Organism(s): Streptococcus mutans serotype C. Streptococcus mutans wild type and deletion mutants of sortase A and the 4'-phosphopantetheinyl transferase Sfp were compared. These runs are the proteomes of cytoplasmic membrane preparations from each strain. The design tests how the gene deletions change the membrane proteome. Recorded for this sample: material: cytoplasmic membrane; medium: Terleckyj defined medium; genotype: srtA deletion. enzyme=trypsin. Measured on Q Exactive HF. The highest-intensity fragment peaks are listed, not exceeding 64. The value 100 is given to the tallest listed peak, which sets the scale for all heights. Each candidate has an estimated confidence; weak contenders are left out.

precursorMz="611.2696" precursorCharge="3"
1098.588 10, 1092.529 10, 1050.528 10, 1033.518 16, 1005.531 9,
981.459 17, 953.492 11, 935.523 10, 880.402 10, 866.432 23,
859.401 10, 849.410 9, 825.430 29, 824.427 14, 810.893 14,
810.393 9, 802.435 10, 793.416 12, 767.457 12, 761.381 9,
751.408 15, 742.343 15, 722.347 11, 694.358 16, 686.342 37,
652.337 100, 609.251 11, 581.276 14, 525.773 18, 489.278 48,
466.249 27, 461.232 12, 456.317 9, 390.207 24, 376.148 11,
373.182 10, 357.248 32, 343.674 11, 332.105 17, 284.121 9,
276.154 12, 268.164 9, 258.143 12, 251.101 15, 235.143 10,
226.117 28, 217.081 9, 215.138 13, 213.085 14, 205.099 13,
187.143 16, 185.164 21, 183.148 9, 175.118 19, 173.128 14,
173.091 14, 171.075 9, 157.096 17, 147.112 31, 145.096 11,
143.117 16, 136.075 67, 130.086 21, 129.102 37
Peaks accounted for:
175.118	y1
390.207	y3
489.278	y4
652.337	y5
751.408	y6
866.432	y7
981.459	y8
217.081	b2
332.105	b3
373.182	y3-NH3
849.410	y7-NH3
742.343	y12-NH3^2
136.075	imm(Y)
Proposed peptide: TDDYENLDDVYVNTR [0.99]
PTMs: none
Chemical formula: C77H114N20O32
Calculated monoisotopic mass: 1830.7908 Da
Precursor error: -2.1 ppm
Intensity explained: 33%
Bonds covered: 9 of 14
Protein: Glutamyl-tRNA(Gln) amidotransferase subunit A (gatA, Q8DSG5)
Location: 331-345
Protein's organism: Streptococcus mutans
Measured neutral mass: 1830.787 Da
Likely interfering peptide: ATIETAFYENHVVPLK (3+), giving y1 147.112, b2 173.091, y3 357.248, y4 456.317, y8 935.523, y9 1098.588